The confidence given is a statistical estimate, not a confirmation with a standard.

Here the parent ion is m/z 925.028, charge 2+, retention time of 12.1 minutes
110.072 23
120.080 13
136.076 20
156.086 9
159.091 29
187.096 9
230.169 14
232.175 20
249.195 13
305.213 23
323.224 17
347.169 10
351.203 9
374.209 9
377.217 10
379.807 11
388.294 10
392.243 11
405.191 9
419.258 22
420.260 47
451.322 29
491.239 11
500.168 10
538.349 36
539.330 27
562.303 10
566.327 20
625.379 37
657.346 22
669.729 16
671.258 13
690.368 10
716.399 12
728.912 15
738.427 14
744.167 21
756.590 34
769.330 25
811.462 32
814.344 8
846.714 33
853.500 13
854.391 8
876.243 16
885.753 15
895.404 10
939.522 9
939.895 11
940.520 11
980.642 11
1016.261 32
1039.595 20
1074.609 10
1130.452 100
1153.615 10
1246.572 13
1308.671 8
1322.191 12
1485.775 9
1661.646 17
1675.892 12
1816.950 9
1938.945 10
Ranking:
* [TMTpro]-NFPIYVWSSK[TMTpro], 99%
PTMs: a TMTpro tag on the N-terminus and a TMTpro tag on K10
Chemical formula: C77[13C]14H135N15[15N]4O21
Calculated mass: 1848.0431 Da
Bond coverage: 7 of 9
Protein: Endoplasmin (HSP90B1, P14625)
Protein positions: 276-285
Species: Homo sapiens
Neutral mass: 1848.041 Da
Termini: one end was not made by the enzyme
Matched peaks:
110.072 23 none
120.080 13 Imm-F
136.076 20 Imm-Y
156.086 9 none
159.091 29 Imm-W
187.096 9 none
230.169 14 none
232.175 20 none
249.195 13 none
305.213 23 cleaved tag
323.224 17 none
347.169 10 none
351.203 9 none
374.209 9 PIY internal
377.217 10 none
379.807 11 none
388.294 10 none
392.243 11 none
405.191 9 none
419.258 22 b1+
420.260 47 none
451.322 29 y1+
491.239 11 none
500.168 10 none
538.349 36 y2+
539.330 27 none
562.303 10 IYVW internal
566.327 20 b2+
625.379 37 y3+
657.346 22 none
669.729 16 none
671.258 13 none
690.368 10 none
716.399 12 none
728.912 15 none
738.427 14 none
744.167 21 none
756.590 34 none
769.330 25 none
811.462 32 y4+
814.344 8 none
846.714 33 none
853.500 13 none
854.391 8 none
876.243 16 none
885.753 15 none
895.404 10 none
939.522 9 b5+
939.895 11 none
940.520 11 b5+ 13C
980.642 11 none
1016.261 32 none
1039.595 20 none
1074.609 10 none
1130.452 100 none
1153.615 10 none
1246.572 13 none
1308.671 8 none
1322.191 12 none
1485.775 9 none
1661.646 17 none
1675.892 12 none
1816.950 9 none
1938.945 10 none

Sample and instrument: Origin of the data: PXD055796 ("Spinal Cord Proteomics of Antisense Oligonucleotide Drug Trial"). Taxonomy: Homo sapiens. Digested with trypsin. Setup: Orbitrap Astral, HCD.